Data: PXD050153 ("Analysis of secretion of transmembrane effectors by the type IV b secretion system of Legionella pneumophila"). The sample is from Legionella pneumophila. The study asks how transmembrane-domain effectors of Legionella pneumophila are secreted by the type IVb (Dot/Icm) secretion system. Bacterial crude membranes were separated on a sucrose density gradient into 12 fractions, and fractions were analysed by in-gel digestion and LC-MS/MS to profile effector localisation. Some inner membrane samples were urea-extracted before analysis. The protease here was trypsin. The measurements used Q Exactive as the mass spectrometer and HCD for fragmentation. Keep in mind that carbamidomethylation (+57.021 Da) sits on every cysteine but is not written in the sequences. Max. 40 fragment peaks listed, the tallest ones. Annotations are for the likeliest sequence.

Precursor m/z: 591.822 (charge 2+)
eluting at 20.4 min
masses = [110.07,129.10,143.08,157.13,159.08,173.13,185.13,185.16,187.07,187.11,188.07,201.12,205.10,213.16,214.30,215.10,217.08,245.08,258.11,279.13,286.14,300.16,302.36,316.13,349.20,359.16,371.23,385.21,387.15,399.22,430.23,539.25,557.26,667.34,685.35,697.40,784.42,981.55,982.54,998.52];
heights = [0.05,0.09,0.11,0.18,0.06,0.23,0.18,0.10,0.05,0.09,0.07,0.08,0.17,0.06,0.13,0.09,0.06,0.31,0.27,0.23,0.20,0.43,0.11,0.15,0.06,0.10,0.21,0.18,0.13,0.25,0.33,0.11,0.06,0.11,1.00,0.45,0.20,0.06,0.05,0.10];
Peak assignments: 430.23: y4+; 685.35: y7+; 784.42: y8+; 998.52: y10+; 185.13: b2+; 300.16: b3+; 399.22: b4+; 129.10: y1-H2O+; 286.14: y6-NH3++; 667.34: y7-H2O+; 157.13: a2+; 371.23: a4+; 159.08: internal-GT; 187.07: internal-AD; 187.11: internal-DV-CO; 215.10: internal-DV; 385.21: internal-ADVV; 539.25: internal-PGTPAD
Candidate: IADVVPGTPADK, probability 90%
Mods: none; Calculated mass: 1181.6292 Da; Explained intensity: 56%; Bonds covered: 5 of 11; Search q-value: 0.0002; Observed mass: 1181.629 Da; Cleavage: one end was not made by the enzyme; Order not shown by the fragments: I1-A2, P6-T8, P9-K12